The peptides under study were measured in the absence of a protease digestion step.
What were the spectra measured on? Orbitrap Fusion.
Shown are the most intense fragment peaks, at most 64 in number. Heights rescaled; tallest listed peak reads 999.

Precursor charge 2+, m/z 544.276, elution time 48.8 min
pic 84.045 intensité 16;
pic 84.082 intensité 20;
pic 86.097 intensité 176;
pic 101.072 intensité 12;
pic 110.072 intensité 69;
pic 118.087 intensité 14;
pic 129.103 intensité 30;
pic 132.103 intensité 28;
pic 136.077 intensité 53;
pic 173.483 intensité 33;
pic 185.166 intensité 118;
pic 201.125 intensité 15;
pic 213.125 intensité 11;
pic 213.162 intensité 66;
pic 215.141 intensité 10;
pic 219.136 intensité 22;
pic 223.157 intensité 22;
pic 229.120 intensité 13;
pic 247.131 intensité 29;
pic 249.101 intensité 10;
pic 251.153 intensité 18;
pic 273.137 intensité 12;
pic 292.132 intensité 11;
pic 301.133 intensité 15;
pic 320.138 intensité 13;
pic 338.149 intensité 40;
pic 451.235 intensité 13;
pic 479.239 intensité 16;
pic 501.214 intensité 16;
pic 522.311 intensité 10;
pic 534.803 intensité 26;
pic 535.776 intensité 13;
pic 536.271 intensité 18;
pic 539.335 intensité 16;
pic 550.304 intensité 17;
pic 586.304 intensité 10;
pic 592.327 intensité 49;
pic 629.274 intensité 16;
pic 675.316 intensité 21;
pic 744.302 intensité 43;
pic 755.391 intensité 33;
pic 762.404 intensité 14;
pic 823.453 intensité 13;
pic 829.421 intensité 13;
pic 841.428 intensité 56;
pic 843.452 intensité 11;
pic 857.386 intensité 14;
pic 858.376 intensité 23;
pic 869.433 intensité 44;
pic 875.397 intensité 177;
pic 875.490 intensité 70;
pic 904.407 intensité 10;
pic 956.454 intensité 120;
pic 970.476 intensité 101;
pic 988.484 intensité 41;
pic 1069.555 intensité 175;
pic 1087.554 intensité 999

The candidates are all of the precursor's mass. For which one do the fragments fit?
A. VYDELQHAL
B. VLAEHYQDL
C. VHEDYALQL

B, VLAEHYQDL. Count the b and y ions that match: 3 for A, 9 for B and 3 for C.

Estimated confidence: near certain, 99%
Ion assignments:
immonium E-H2O: 84.05
immonium L/I: 86.10
immonium Q: 101.07
immonium H: 110.07
y1: 132.10
immonium Y: 136.08
a2: 185.17
b2: 213.16
y2-H2O: 229.12
y2: 247.13
internal AEH-H2O: 320.14
internal AEH: 338.15
internal LAEH: 451.24
internal AEHY: 501.21
a5: 522.31
b5: 550.30
y5: 675.32
b7: 841.43
y7-H2O: 857.39
y7-NH3: 858.38
y7: 875.40
b8: 956.45
y8-H2O: 970.48
y8: 988.48
precursor: 1087.55